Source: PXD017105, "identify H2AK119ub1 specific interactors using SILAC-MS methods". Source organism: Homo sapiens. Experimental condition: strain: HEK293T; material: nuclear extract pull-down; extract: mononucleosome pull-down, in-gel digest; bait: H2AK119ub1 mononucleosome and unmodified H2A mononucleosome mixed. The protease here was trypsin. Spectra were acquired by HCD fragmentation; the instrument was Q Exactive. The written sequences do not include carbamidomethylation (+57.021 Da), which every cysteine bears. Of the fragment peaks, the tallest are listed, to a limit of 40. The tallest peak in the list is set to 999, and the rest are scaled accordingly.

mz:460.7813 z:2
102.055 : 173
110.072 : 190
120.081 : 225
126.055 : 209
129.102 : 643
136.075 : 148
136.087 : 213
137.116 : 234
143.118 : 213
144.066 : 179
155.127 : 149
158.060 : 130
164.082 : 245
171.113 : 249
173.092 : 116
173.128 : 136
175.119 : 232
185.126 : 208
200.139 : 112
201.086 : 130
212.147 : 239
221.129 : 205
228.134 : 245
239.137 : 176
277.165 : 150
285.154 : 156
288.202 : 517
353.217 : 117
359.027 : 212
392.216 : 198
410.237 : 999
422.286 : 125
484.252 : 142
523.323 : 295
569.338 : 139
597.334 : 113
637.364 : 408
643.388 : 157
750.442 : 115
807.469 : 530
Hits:
#1 IGLNLPAGR[Label:13C(6)15N(4)] (95%)
Modified residues: a heavy SILAC label on R9
Elemental formula: C34[13C]6H71N9[15N]4O11
Calculated mass: 919.5479 Da
Error: +0.2 ppm
Order taken from the database: P6-G8
Annotation:
185.13	y1
410.24	y4
523.32	y5
637.36	y6
750.44	y7
807.47	y8
171.11	b2
143.12	a2
285.15	internal GLN